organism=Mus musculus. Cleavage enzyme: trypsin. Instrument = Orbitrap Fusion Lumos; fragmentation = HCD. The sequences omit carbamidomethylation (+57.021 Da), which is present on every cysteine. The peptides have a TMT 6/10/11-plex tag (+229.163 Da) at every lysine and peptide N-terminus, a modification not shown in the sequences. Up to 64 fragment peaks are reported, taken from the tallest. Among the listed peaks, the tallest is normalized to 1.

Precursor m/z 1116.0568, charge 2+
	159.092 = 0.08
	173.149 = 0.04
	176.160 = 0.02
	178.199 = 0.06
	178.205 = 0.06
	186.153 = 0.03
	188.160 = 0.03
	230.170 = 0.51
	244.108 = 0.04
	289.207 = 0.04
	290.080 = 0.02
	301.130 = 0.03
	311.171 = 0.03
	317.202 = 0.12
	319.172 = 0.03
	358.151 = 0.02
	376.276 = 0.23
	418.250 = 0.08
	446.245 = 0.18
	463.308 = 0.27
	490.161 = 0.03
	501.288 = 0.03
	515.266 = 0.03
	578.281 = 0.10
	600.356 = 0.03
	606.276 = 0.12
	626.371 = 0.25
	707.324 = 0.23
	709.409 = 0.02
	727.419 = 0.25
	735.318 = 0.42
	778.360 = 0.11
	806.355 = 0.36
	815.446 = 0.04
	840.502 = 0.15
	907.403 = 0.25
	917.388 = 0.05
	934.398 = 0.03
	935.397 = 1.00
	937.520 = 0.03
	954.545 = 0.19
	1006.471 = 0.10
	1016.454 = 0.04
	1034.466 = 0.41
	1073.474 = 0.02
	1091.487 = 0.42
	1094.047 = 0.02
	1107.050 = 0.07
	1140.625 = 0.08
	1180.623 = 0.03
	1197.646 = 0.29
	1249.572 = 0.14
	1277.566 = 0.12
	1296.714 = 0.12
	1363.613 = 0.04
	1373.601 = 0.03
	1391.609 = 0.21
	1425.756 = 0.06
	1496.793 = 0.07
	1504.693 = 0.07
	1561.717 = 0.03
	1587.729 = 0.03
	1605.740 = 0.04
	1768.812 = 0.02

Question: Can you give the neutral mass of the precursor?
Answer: Mass (neutral) 2230.099 Da, computed as (m/z − 1.00728) × 2.

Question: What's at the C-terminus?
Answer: K = lysine.

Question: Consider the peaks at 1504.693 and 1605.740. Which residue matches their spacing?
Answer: Measured gap 101.047 versus residue mass 101.048: a match to threonine (T).

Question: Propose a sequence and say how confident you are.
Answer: {"SECEAEVGWNLTYSK": "99%"}

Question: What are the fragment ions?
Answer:
m/z 376.276: y_1
m/z 463.308: y_2
m/z 626.371: y_3
m/z 727.419: y_4
m/z 840.502: y_5
m/z 954.545: y_6
m/z 1140.625: y_7
m/z 1197.646: y_8
m/z 1296.714: y_9
m/z 1425.756: y_10
m/z 1496.793: y_11
m/z 317.202: b_1
m/z 446.245: b_2
m/z 606.276: b_3
m/z 735.318: b_4
m/z 806.355: b_5
m/z 935.397: b_6
m/z 1034.466: b_7
m/z 1091.487: b_8
m/z 1277.566: b_9
m/z 1391.609: b_10
m/z 1504.693: b_11
m/z 1605.740: b_12
m/z 1768.812: b_13
m/z 709.409: y_4-H2O
m/z 937.520: y_6-NH3
m/z 1180.623: y_8-NH3
m/z 917.388: b_6-H2O
m/z 1016.454: b_7-H2O
m/z 1073.474: b_8-H2O
m/z 1373.601: b_10-H2O
m/z 1587.729: b_12-H2O
m/z 289.207: a_1
m/z 418.250: a_2
m/z 578.281: a_3
m/z 707.324: a_4
m/z 778.360: a_5
m/z 907.403: a_6
m/z 1006.471: a_7
m/z 1249.572: a_9
m/z 1363.613: a_10
m/z 1107.050: precursor-H2O++
m/z 244.108: internal-GW
m/z 290.080: internal-EC
m/z 301.130: internal-WN
m/z 358.151: internal-GWN
m/z 490.161: internal-ECEA
m/z 159.092: immonium W
m/z 230.170: tag ion